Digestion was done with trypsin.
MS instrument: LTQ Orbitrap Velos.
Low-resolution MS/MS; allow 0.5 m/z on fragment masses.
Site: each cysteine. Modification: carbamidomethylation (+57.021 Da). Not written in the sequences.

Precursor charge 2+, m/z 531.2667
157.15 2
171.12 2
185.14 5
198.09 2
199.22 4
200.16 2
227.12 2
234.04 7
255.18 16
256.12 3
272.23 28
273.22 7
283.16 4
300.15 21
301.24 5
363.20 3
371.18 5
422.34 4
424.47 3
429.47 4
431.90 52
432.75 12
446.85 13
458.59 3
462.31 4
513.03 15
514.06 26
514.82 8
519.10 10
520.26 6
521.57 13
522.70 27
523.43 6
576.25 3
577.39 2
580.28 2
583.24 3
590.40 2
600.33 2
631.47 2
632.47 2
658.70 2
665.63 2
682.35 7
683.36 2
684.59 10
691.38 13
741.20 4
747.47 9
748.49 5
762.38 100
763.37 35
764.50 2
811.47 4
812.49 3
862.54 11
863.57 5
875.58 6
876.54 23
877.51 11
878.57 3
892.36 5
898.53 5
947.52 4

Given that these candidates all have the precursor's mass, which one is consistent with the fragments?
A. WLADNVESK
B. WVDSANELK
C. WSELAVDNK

Answer: A (WLADNVESK).

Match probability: 0.99
Peaks accounted for: 234.04 -> y2 +SK, 363.20 -> y3 +E, 462.31 -> y4 +V, 576.25 -> y5 +N, 691.38 -> y6 +D, 762.38 -> y7 +A, 875.58 -> y8 +L, 300.15 -> b2 +WL, 371.18 -> b3 +A, 600.33 -> b5 +DN, 583.24 -> b5-NH3, 682.35 -> b6-NH3, 811.47 -> b7-NH3, 898.53 -> b8-NH3, 272.23 -> a2, 683.36 -> b6-NH3 isotope, 763.37 -> y7 isotope, 812.49 -> b7-NH3 isotope